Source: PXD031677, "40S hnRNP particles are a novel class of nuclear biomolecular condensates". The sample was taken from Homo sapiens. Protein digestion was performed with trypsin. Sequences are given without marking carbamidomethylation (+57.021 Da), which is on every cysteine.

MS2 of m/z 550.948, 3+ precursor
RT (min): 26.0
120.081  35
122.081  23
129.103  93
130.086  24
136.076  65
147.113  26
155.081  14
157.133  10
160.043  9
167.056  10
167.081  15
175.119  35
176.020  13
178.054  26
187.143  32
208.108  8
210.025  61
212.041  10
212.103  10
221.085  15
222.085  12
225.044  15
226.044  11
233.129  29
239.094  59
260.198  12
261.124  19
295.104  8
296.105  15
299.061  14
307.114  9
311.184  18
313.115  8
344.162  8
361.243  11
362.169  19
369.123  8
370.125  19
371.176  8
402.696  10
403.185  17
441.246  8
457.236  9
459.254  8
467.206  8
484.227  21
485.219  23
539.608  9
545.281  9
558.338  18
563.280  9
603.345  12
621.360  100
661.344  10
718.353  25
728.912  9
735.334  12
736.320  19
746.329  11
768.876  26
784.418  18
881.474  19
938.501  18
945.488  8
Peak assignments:
y1-H2O: 129.103
y1-NH3: 130.086
immonium Y: 136.076
y1: 147.113
y2: 260.198
y5++: 311.184
int. PYT-H2O: 344.162
y3: 361.243
int. PYT: 362.169
b3-NH3: 371.176
y7++: 441.246
b4-H2O: 484.227
b4-NH3: 485.219
prec-NH3+++: 545.281
y5-H2O: 603.345
y5: 621.360
y6: 784.418
y7: 881.474
y8: 938.501
Interpretation: QMKNPNGPYPYTLK
Estimated probability: 99%
Explained intensity: 40%
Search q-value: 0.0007
Protein match: Heterogeneous nuclear ribonucleoprotein L (HNRNPL, P14866)
Residues: 566-579
Protein's organism: Homo sapiens
Neutral mass: 1649.822 Da
Residues whose order the peaks leave open: Q1-N6, P10-Y11